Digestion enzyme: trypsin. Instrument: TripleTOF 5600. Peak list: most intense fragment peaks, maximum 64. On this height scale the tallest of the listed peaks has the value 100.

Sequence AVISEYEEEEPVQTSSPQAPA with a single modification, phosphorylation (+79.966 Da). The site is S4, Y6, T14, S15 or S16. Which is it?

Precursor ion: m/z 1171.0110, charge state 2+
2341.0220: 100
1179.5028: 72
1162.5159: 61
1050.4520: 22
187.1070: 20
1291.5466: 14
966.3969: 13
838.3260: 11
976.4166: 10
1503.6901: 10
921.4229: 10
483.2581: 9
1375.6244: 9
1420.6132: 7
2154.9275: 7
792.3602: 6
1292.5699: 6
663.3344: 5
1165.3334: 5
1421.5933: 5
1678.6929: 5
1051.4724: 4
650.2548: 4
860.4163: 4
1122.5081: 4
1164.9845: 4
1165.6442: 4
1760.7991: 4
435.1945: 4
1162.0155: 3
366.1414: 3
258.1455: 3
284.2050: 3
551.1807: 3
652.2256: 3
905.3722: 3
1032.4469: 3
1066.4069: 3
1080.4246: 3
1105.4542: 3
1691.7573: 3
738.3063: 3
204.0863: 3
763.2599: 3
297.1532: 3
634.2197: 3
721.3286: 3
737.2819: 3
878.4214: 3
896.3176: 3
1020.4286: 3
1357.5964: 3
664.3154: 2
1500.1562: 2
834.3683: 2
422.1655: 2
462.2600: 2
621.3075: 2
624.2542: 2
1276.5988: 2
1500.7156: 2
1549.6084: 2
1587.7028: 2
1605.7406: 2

site: S16 | peptide: AVISEYEEEEPVQTSS[Phospho]PQAPA. Supporting ion data: y6 at 650.2548 and b15 at 1691.7573. Fit: S16, not S15. The observation of y6 at 650.2548, y7 at 737.2819 and b15 at 1691.7573 is consistent with S16 and inconsistent with T14. Compatible with b9 at 1050.4520, b10 at 1179.5028 and y12 at 1291.5466: S16. Not compatible: Y6.

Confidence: confident, 99%
Labelled peaks: 187.1070 [y2]; 258.1455 [y3]; 297.1532 [PQA internal]; 483.2581 [y5]; 650.2548 [y6]; 663.3344 [b6]; 737.2819 [y7]; 838.3260 [y8]; 921.4229 [b8]; 966.3969 [y9]; 1032.4469 [b9-H2O]; 1050.4520 [b9]; 1162.0155 [prec-H2O++]; 1162.5159 [y11]; 1179.5028 [b10]; 1291.5466 [y12]; 1357.5964 [b12-H2O]; 1375.6244 [b12]; 1420.6132 [y13]; 1503.6901 [b13]; 1587.7028 [b14-NH3]; 1678.6929 [y15]; 1691.7573 [b15]; 1760.7991 [b16-H3PO4]; 2154.9275 [b19]; 2341.0220 [prec]